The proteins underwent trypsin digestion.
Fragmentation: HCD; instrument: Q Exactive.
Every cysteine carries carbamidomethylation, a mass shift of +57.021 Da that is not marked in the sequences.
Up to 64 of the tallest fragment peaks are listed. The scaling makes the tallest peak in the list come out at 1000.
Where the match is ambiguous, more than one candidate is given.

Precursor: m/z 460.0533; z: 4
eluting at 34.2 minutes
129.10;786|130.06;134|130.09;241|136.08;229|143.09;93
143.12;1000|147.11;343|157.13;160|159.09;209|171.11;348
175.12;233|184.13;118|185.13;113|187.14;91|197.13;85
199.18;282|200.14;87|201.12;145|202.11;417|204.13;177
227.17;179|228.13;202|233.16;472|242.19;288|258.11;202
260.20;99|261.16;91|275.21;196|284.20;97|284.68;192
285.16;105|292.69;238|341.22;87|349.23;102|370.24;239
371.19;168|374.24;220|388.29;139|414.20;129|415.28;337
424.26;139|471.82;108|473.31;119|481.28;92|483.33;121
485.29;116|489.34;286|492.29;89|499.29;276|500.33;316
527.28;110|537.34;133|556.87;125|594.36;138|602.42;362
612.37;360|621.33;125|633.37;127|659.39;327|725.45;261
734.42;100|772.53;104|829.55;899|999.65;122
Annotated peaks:
147.11  y1 +K
275.21  y2 +K
388.29  y3 +L
489.34  y4 +T
602.42  y5 +L
772.53  y7 +GI
829.55  y8 +G
415.28  y8^2
471.82  y9^2 +I
999.65  y10 +G
500.33  y10^2
556.87  y11^2 +L
242.19  b2 +LK
370.24  b3 +Q
499.29  b4 +E
612.37  b5 +I
725.45  b6 +L
129.10  y1-H2O
130.09  y1-NH3
481.28  b4-H2O
594.36  b5-H2O
228.13  GIG internal
284.20  LLG internal
285.16  GIGG internal
341.22  LGIG internal
371.19  QEI internal
Assignment: LKQEILLGIGGILTLKK
Posterior probability: 99%
Other possibilities: none close
Calculated mass: 1836.1812 Da; Precursor mass error: +1.6 ppm; Explained intensity: 48%; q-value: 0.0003; Observed mass: 1836.184 Da